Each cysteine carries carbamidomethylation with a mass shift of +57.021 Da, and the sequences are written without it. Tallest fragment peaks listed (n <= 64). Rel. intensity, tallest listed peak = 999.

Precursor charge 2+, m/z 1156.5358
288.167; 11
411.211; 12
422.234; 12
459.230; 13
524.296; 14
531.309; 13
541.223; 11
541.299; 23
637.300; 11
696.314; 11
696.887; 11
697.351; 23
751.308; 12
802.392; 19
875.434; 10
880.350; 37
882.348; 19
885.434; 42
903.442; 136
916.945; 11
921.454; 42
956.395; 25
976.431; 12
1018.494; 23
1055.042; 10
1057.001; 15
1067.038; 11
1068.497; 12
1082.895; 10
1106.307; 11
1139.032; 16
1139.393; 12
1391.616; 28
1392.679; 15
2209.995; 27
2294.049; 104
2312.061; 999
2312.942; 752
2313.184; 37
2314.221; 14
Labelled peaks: b6-H2O (541.299) | y12^2 (696.314) | b9-H2O (802.392) | b10-H2O (903.442) | b10 (921.454) | b11 (1018.494) | y12 (1391.616) | parent (2312.061)
Call: GSTVTISSSTPPQNCSGNTNFR
Probability correct: 60%

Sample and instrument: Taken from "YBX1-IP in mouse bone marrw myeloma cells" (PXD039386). Organism of origin: Mus musculus. Proteins interacting with YBX1 were immunoprecipitated from total lysate of mouse bone marrow myeloma cells using a YBX1 antibody and identified by mass spectrometry. The sample: material: bone marrow myeloma cells; treatment: immunoprecipitation with anti-YBX1 antibody; extract: YBX1 immunoprecipitate, in-gel trypsin digest. Proteins were digested with trypsin. Note that the data were acquired on Q Exactive HF with CID fragmentation.